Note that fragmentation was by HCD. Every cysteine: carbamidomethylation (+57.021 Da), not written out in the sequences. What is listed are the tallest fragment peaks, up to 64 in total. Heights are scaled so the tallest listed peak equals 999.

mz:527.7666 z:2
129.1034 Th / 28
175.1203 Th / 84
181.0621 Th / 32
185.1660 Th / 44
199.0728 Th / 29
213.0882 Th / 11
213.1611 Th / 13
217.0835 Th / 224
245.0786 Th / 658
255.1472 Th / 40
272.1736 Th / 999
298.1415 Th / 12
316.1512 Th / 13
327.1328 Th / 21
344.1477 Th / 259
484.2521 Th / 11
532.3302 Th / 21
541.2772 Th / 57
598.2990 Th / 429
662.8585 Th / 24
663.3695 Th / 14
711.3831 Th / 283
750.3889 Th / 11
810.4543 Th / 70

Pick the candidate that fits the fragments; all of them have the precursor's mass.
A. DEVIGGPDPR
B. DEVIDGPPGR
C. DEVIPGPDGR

Option A. Matches (b and y ions) = 9 for A, 6 for B and 6 for C.

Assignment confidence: high, 99%
Fragment matches:
272.1736	y2
245.0786	b2
598.2990	y6
711.3831	y7
344.1477	b3
217.0835	a2
175.1203	y1
810.4543	y8
541.2772	y5
185.1660	internal VI-CO
255.1472	y2-NH3
327.1328	internal GGPD
316.1512	a3
213.1611	internal VI
213.0882	internal PD
484.2521	y4